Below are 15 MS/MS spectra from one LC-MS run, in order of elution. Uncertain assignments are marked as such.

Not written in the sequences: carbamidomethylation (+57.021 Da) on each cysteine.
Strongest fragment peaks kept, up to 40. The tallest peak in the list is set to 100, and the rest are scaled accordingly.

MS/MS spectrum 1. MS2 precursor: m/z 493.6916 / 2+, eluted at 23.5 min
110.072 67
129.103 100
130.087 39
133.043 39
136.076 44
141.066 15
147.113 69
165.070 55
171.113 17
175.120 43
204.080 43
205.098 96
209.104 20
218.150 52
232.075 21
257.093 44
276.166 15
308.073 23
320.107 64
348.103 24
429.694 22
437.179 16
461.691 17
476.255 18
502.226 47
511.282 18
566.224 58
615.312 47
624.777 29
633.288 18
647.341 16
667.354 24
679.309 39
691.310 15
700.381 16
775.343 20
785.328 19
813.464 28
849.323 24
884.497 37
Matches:
#1 M[Oxidation]CIEM[Oxidation]DR, fairly confident
PTMs: oxidation on M1 and oxidation on M5
Error: +1.9 ppm
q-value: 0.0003
Ions assigned: imm. C(cam) at 133.043; y_1+ at 175.120; b_2+ at 308.073; y_3+ at 437.179; p-CH4SO++ at 461.691; y_4-CH4SO+ at 502.226; y_4+ at 566.224; y_5-CH4SO+ at 615.312; y_5+ at 679.309; y_6-CH4SO+ at 775.343

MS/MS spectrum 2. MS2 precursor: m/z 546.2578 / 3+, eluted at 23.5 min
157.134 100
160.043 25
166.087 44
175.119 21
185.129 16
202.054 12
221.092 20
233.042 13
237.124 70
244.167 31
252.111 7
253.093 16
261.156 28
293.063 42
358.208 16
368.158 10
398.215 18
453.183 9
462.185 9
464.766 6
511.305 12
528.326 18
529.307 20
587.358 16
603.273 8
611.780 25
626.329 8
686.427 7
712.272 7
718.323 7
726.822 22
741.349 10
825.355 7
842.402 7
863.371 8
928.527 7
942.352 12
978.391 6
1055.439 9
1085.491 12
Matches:
#1 AITEHDQTDDIHNK, confident
PTMs: none
Error: +1.6 ppm
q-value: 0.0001
Ions assigned: a_2+ at 157.134; b_2+ at 185.129; y_2+ at 261.156; int. TEH at 368.158; y_3+ at 398.215; y_4+ at 511.305; y_10-NH3++ at 603.273; y_10++ at 611.780; y_5+ at 626.329; y_12++ at 726.822; y_6+ at 741.349; y_7+ at 842.402; y_9+ at 1085.491

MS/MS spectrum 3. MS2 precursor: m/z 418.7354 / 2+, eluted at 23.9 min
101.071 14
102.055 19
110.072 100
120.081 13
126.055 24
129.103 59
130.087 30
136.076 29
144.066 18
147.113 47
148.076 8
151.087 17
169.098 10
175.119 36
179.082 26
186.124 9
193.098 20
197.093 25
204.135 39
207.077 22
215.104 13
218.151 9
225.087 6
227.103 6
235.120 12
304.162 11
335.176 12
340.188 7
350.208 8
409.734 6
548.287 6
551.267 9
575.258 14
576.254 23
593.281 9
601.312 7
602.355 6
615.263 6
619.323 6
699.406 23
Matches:
#1 HPELAAAK, confident
PTMs: none
Error: +1.2 ppm
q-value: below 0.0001
Ions assigned: imm. E at 102.055; imm. H at 110.072; y_1-H2O+ at 129.103; y_1-NH3+ at 130.087; y_1+ at 147.113; y_2+ at 218.151; b_2+ at 235.120; int. PEL at 340.188; y_7++ at 350.208; p-H2O++ at 409.734; b_5+ at 548.287; b_6-H2O+ at 601.312; y_6+ at 602.355; b_6+ at 619.323; y_7+ at 699.406

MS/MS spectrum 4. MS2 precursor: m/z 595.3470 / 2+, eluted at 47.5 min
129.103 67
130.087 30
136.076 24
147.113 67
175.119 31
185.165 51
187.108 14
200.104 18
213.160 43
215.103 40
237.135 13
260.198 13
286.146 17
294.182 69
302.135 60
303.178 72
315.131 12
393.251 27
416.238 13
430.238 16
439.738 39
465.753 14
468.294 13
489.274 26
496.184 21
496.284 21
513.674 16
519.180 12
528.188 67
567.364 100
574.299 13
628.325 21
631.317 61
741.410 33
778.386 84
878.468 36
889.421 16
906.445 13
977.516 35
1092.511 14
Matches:
#1 IVVHLCHALK, confident
PTMs: only the fixed ones
Error: -0.6 ppm
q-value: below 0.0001
Ions assigned: y_1-H2O+ at 129.103; y_1-NH3+ at 130.087; y_1+ at 147.113; a_2+ at 185.165; b_2+ at 213.160; y_2+ at 260.198; b_7++ at 430.238; y_7++ at 439.738; b_8++ at 465.753; y_4+ at 468.294; y_8++ at 489.274; y_5+ at 628.325; y_6+ at 741.410; y_7+ at 878.468

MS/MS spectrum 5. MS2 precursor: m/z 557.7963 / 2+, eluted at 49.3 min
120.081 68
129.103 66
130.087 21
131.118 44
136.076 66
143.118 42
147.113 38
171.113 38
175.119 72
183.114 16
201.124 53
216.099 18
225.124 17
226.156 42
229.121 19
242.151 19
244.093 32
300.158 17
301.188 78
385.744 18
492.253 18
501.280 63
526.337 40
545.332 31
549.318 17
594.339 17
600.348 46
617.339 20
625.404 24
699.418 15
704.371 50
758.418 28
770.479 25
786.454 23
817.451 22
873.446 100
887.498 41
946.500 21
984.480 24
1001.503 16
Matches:
#1 LQDNNELLR, confident
PTMs: none
Error: +0.2 ppm
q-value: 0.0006
Protein match: Fadd (E9JEH5)
Ions assigned: y_1+ at 175.119; b_2-NH3+ at 225.124; b_2+ at 242.151; y_8-H2O++ at 492.253; y_6+ at 758.418; y_7+ at 873.446; y_8-NH3+ at 984.480; y_8+ at 1001.503

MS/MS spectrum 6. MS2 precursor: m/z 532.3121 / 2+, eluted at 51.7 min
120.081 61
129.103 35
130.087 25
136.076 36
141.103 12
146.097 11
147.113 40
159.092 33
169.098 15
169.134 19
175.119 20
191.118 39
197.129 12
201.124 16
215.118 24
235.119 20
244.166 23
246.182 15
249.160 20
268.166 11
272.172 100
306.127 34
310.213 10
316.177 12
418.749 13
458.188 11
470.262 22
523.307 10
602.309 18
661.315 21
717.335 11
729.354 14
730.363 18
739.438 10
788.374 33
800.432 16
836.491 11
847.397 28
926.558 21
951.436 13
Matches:
#1 HPVLLEEVK, confident
PTMs: none
Error: +2.2 ppm
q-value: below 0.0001
Protein match: Adenosine deaminase (A0A8R2R078)
Ions assigned: y_1-H2O+ at 129.103; y_1-NH3+ at 130.087; y_1+ at 147.113; b_2+ at 235.119; y_2+ at 246.182; b_3-H2O+ at 316.177; p-H2O++ at 523.307; b_7-H2O+ at 800.432; y_8+ at 926.558

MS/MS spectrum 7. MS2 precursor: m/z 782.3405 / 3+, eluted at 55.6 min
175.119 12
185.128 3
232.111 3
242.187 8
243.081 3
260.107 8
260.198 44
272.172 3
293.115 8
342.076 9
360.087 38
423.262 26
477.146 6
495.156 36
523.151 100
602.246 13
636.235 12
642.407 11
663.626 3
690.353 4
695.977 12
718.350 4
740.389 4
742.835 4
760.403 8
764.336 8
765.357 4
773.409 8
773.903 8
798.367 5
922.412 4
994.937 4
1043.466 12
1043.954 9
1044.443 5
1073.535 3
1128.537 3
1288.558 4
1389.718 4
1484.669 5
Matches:
#1 VCPPEYDPVCGTDDKTYSNK, fairly confident
PTMs: only the fixed ones
Error: +0.4 ppm
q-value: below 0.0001
Protein match: Kazal-like domain-containing protein (A0A8R2HQJ6)
Ions assigned: a_2+ at 232.111; b_2+ at 260.107; y_17+++ at 663.626; y_18+++ at 695.977; y_6+ at 740.389; y_13++ at 742.835; y_17++ at 994.937; y_18++ at 1043.466; y_10+ at 1128.537; y_11+ at 1288.558; y_13+ at 1484.669

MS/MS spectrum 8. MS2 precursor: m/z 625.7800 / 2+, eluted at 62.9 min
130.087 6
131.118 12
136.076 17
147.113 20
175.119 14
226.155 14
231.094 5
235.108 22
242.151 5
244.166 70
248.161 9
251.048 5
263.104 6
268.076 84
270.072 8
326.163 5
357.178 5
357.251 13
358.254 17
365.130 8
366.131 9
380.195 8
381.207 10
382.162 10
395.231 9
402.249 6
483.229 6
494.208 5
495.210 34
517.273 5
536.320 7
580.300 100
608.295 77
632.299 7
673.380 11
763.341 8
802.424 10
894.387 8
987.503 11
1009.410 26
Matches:
#1 LQDMMDDINR, fairly confident
PTMs: none
Error: +1.9 ppm
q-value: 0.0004
Ions assigned: y_1+ at 175.119; b_2+ at 242.151; b_3+ at 357.178; y_3+ at 402.249; y_4+ at 517.273; y_5+ at 632.299; y_6+ at 763.341; y_7+ at 894.387; y_8+ at 1009.410

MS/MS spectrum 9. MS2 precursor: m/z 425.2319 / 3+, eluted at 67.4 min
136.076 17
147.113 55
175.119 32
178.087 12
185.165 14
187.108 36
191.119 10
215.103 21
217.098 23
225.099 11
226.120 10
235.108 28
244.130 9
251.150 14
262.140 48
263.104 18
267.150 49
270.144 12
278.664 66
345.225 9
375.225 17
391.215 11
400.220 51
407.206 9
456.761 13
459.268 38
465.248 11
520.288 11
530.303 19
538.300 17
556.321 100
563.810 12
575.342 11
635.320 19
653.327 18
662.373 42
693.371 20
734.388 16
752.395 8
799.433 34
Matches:
#1 FDVIHSTVIDK, confident
PTMs: none
Error: +1.9 ppm
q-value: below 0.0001
Protein match: Uncharacterized protein (A0A8R1WKH8)
Ions assigned: y_1+ at 147.113; a_2+ at 235.108; y_2-H2O+ at 244.130; y_2+ at 262.140; b_2+ at 263.104; y_3+ at 375.225; y_7-H2O++ at 391.215; y_7++ at 400.220; y_8++ at 456.761; int. DVIH at 465.248; y_10++ at 563.810; y_5+ at 575.342; y_6+ at 662.373; y_7+ at 799.433

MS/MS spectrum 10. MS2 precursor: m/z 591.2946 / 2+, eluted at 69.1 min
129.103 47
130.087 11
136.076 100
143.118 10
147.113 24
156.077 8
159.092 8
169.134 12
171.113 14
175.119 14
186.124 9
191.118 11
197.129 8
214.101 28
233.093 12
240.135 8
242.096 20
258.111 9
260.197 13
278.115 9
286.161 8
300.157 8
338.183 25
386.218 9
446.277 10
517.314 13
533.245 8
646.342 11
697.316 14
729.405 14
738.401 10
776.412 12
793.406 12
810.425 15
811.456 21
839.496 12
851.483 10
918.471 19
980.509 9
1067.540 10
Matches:
#1 YNQCVAWLK, confident
PTMs: only the fixed ones
Error: +4.0 ppm
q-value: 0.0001
Ions assigned: y_1-H2O+ at 129.103; y_1-NH3+ at 130.087; imm. Y at 136.076; y_1+ at 147.113; imm. W at 159.092; y_2+ at 260.197; b_2+ at 278.115; y_3+ at 446.277; y_4+ at 517.314; y_6+ at 776.412

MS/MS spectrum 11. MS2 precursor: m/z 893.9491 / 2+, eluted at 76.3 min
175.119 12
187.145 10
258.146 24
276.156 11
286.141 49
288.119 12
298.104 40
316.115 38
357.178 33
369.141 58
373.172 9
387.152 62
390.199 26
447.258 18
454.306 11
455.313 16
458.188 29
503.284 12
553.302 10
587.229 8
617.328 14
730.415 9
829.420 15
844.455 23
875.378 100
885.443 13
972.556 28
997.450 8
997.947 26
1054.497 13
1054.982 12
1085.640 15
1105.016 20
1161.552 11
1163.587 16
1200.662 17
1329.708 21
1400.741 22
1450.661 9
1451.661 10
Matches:
#1 [Acetyl]-GDTAAEDIKNLNINEK, confident
PTMs: acetylation on the N-terminus
Error: +5.1 ppm
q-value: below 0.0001
Protein match: threonine--tRNA ligase (A0A8R1WPI0)
Ions assigned: y_2-H2O+ at 258.146; y_2+ at 276.156; a_3+ at 288.119; b_3-H2O+ at 298.104; b_3+ at 316.115; b_4-H2O+ at 369.141; y_3-NH3+ at 373.172; b_4+ at 387.152; y_3+ at 390.199; b_5+ at 458.188; y_4+ at 503.284; b_6+ at 587.229; y_5+ at 617.328; y_6+ at 730.415; y_7+ at 844.455; y_8+ at 972.556; y_9+ at 1085.640; y_10+ at 1200.662; y_11+ at 1329.708; y_12+ at 1400.741
Likely interfering peptide: DGLALTLSNDVQGDDGRPAYGDGKDK (3+), giving b_3+ at 286.141; b_4+ at 357.178; y_4+ at 447.258; y_11+ at 1163.587; y_14+ at 1450.661

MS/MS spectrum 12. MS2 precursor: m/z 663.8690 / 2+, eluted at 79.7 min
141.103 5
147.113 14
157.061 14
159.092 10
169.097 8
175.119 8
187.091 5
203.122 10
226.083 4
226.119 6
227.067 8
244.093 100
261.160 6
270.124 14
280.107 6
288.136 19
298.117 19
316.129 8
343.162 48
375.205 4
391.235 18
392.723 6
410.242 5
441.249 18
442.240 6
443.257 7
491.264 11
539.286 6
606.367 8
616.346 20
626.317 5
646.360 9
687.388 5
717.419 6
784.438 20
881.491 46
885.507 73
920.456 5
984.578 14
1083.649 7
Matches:
#1 DQVVPALQESLK, confident
PTMs: none
Error: +3.3 ppm
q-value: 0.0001
Ions assigned: int. PA-CO at 141.103; y_1+ at 147.113; int. PA at 169.097; b_2-H2O+ at 226.083; b_2-NH3+ at 227.067; b_2+ at 244.093; b_3+ at 343.162; int. PALQ at 410.242; y_8++ at 443.257; b_5+ at 539.286; int. PALQES at 626.317; y_6+ at 717.419; y_8+ at 885.507; y_9+ at 984.578; y_10+ at 1083.649
Likely interfering peptide: EWEPPAPQPFK (2+), giving b_2+ at 316.129; y_3+ at 391.235; y_5+ at 616.346; y_6+ at 687.388; y_7+ at 784.438; y_8+ at 881.491

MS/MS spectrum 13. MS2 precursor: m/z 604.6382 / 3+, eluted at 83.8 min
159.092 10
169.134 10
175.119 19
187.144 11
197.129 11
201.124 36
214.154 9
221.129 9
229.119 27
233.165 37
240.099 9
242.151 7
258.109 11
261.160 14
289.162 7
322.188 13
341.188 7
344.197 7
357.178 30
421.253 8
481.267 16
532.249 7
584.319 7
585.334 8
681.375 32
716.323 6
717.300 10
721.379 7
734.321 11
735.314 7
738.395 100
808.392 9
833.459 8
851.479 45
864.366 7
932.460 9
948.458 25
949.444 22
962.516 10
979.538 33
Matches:
#1 VPPSFIDHINEETWK, tentative
Ions assigned: imm. W at 159.092; a_2+ at 169.134; b_2+ at 197.129; b_7-H2O+ at 738.395; y_13++ at 808.392
Likely interfering peptide: VEQLGPYVFR (2+), giving y_1+ at 175.119; b_2+ at 229.119; y_2+ at 322.188; b_3+ at 357.178; y_3+ at 421.253; y_4+ at 584.319; y_5+ at 681.375; y_7+ at 851.479; y_8+ at 979.538

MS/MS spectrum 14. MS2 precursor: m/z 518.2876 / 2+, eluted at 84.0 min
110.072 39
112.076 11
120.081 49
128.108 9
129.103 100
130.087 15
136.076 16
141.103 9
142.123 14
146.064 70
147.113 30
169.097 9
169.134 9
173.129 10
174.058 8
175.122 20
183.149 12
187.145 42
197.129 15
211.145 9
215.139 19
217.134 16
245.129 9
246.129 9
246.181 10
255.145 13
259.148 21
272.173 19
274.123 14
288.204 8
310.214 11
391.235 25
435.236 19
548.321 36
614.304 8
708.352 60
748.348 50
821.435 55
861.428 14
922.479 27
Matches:
#1 LTLCLYPR, confident
PTMs: only the fixed ones
Error: +2.3 ppm
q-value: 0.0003
Protein match: Exonuclease domain-containing protein (101740678, A0A8R2AMS4)
Ions assigned: imm. Y at 136.076; y_1+ at 175.122; a_2+ at 187.145; b_2-H2O+ at 197.129; b_2+ at 215.139; y_2-NH3+ at 255.145; y_2+ at 272.173; b_3-H2O+ at 310.214; y_3+ at 435.236; y_4+ at 548.321; y_5+ at 708.352; y_6+ at 821.435; y_7+ at 922.479

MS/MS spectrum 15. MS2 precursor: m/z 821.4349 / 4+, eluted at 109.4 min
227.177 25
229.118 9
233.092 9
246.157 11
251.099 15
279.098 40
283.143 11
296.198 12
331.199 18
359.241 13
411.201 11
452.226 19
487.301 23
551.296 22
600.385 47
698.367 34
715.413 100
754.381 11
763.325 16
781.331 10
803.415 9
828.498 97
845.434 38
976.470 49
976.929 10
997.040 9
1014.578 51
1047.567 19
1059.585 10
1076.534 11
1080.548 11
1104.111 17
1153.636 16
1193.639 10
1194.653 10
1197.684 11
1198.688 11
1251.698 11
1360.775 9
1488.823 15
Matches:
#1 YDLGSGSTPVVLTSDRPLPANQWIDIQIAR, fairly confident
PTMs: none
Error: +1.8 ppm
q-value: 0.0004
Ions assigned: int. DL at 229.118; y_2+ at 246.157; a_2+ at 251.099; b_2+ at 279.098; int. PAN at 283.143; int. PVV at 296.198; y_3+ at 359.241; int. PANQ at 411.201; y_4+ at 487.301; y_5+ at 600.385; y_6+ at 715.413; b_8-H2O+ at 763.325; b_8+ at 781.331; y_7+ at 828.498; y_17++ at 997.040; y_8+ at 1014.578; y_18++ at 1047.567; b_11+ at 1076.534; y_19++ at 1104.111; y_20++ at 1153.636; y_21-NH3++ at 1194.653; y_22++ at 1251.698

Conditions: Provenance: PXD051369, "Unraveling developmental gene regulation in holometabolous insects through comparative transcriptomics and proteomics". The sample was obtained from Bombyx mori. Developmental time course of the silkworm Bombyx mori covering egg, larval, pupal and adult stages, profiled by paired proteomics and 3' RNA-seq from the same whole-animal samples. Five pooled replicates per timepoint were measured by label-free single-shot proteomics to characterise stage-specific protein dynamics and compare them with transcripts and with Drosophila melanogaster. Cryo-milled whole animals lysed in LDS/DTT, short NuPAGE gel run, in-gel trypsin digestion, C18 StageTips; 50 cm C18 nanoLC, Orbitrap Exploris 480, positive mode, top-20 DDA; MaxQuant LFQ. The protease here was trypsin. Fragmentation: HCD; instrument: Orbitrap Exploris 480.